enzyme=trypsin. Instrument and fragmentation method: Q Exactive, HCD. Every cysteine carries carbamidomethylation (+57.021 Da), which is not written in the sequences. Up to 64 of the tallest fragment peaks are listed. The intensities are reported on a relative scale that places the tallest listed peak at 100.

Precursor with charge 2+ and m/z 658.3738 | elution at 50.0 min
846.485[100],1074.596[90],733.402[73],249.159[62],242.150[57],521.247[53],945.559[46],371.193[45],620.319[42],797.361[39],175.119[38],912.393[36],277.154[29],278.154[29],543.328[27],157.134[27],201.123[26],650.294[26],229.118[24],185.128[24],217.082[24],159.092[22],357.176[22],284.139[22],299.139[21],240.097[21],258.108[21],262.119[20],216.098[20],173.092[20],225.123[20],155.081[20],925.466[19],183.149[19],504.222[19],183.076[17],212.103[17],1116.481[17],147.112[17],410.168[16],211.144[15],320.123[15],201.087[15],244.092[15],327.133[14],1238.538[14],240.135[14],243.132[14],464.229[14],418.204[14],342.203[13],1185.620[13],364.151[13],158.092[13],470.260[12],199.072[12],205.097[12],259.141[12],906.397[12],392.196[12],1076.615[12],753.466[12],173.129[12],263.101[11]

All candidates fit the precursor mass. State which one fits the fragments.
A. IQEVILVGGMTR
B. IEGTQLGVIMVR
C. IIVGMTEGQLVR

The answer is A. b and y ions matched to peaks: 11 for A, 2 for B and 1 for C.

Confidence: 0.99
Annotation:
846.485: y8
1074.596: y10
733.402: y7
242.150: b2
521.247: y5
945.559: y9
371.193: b3
620.319: y6
175.119: y1
201.123: internal EV-CO
229.118: internal EV
357.176: internal QEV
240.097: internal QE-H2O
258.108: internal QE
225.123: b2-NH3
504.222: y5-NH3
464.229: y4
342.203: internal EVI
1185.620: y11-NH3
158.092: y1-NH3
470.260: b4
259.141: y2-NH3